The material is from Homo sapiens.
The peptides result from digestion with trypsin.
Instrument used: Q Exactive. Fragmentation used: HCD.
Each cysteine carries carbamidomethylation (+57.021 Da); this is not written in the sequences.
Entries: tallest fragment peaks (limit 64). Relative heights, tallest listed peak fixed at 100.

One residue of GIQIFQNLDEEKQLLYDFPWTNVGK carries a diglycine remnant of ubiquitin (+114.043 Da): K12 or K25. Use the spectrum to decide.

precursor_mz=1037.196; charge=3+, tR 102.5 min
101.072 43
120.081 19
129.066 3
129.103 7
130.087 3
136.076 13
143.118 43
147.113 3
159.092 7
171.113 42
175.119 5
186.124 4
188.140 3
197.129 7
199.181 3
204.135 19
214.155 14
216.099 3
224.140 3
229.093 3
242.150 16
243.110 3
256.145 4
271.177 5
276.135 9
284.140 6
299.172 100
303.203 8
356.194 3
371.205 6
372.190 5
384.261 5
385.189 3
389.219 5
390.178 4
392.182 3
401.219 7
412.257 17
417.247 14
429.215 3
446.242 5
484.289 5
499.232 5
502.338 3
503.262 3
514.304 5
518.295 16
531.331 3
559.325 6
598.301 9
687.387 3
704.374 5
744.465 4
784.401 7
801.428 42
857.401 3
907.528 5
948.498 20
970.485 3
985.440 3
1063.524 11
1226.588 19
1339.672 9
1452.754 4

Fits K12, not K25: y2 at 204.135, y8 at 948.498 and y10 at 1226.588. K12 is the modified position, so the peptide reads GIQIFQNLDEEK[GG]QLLYDFPWTNVGK.

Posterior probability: 0.99
Fragment assignments: {"299.172": "b3", "143.118": "a2", "101.072": "imm. Q", "171.113": "b2", "801.428": "b7", "948.498": "y8", "204.135": "y2", "1226.588": "y10", "120.081": "imm. F", "412.257": "b4", "518.295": "y5", "242.150": "IQ internal", "214.155": "IQ-28 internal", "417.247": "y4", "136.076": "imm. Y", "1063.524": "y9", "1339.672": "y11", "276.135": "FQ internal", "598.301": "PWTNV internal", "303.203": "y3", "129.103": "y1-18", "159.092": "imm. W", "401.219": "y7^2", "784.401": "b7-17", "371.205": "K[GG]Q internal", "559.325": "b5", "284.140": "PW internal", "499.232": "PWTN internal", "484.289": "K[GG]QL internal", "389.219": "QIF internal", "384.261": "a4", "704.374": "y6", "372.190": "EK[GG] internal", "271.177": "a3", "390.178": "FQN internal", "186.124": "y2-18", "256.145": "PW-28 internal", "1452.754": "y12", "531.331": "a5", "147.113": "y1", "385.189": "PWT internal", "216.099": "TN internal", "243.110": "QN internal", "687.387": "b6", "503.262": "IFQN internal", "392.182": "LYD internal", "356.194": "QNL internal", "130.087": "y1-17"}